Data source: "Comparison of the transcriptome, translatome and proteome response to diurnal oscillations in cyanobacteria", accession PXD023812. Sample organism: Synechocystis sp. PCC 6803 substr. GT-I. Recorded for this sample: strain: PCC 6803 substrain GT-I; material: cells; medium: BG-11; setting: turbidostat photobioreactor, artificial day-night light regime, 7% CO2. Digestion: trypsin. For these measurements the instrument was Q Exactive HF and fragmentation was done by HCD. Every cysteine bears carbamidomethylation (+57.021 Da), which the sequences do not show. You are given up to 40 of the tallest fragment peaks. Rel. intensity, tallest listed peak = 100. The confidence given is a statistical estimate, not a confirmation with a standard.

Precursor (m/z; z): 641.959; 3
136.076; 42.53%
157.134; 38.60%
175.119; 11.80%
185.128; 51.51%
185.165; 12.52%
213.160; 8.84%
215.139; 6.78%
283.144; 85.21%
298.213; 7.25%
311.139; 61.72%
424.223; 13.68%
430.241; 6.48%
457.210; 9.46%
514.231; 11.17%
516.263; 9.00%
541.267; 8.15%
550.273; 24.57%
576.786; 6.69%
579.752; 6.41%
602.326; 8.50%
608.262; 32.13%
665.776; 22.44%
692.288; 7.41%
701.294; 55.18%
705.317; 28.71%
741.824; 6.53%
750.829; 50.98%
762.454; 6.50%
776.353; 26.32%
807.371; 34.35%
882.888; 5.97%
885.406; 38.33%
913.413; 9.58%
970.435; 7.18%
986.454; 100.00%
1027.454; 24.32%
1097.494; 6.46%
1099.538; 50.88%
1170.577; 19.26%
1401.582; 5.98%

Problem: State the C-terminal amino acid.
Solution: R (arginine).

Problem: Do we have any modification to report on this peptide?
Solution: No, there is none to report.

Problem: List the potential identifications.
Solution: FYIVADGMGGHAGGEEASR
Certainty: 0.99

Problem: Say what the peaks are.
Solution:
- 283.144: a2
- 311.139: b2
- 701.294: y15^2
- 750.829: y16^2
- 136.076: imm(Y)
- 807.371: y17^2
- 608.262: y13^2
- 705.317: y7
- 776.353: y8
- 1027.454: y11
- 665.776: y14^2
- 424.223: b3
- 185.165: internal IV-CO
- 175.119: y1
- 514.231: y11^2
- 913.413: y9
- 457.210: y9^2
- 213.160: internal IV
- 692.288: y15-H2O^2
- 970.435: y10
- 741.824: y16-H2O^2
- 579.752: y12^2
- 1401.582: y15

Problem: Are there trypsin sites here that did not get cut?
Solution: No site was missed.

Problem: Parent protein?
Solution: Sll1771 protein (sll1771, P73626), residues 38 to 56.